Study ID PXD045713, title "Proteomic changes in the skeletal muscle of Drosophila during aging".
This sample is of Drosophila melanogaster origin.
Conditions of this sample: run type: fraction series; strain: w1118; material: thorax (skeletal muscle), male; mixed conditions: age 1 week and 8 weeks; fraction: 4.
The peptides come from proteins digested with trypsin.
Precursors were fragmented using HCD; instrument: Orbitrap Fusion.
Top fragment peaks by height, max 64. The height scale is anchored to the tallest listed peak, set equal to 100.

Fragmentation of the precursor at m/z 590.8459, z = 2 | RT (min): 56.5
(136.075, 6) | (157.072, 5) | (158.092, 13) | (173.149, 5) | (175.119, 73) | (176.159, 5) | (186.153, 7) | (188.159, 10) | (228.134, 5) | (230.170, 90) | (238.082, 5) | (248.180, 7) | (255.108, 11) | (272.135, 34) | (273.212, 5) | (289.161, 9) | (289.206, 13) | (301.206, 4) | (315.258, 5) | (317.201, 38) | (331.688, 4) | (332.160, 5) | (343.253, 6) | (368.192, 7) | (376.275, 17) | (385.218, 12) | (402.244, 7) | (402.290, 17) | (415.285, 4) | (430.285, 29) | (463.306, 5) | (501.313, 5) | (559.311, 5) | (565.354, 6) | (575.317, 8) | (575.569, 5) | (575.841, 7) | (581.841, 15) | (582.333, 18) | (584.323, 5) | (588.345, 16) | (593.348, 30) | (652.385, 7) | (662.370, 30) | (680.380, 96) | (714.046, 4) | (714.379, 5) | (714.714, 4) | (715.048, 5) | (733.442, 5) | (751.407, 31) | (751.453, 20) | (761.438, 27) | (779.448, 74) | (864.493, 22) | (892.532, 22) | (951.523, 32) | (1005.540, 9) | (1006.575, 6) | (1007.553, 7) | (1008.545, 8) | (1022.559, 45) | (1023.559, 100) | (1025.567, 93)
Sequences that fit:
1. [+229.1629]-SIYSVINR, probability 99%
Formula: C50[13C]4H90N13[15N]O15
Calculated monoisotopic mass: 1179.6815 Da
Backbone bonds with an ion: 7 of 7
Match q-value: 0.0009
Fragment ions: Y immonium (136.075) | y1-NH3 (158.092) | y1 (175.119) | int. IN (228.134) | whole tag (230.170) | y2-NH3 (272.135) | y2 (289.161) | a1 (289.206) | b1 (317.201) | y3-NH3 (385.218) | y3 (402.244) | a2 (402.290) | b2 (430.285) | y4 (501.313) | a3 (565.354) | parent-H2O++ (581.841) | parent-NH3++ (582.333) | y5 (588.345) | b3 (593.348) | a4 (652.385) | b4-H2O (662.370) | b4 (680.380) | y6 (751.407) | a5 (751.453) | b5-H2O (761.438) | b5 (779.448) | y7 (864.493) | b6 (892.532) | b7 (1006.575)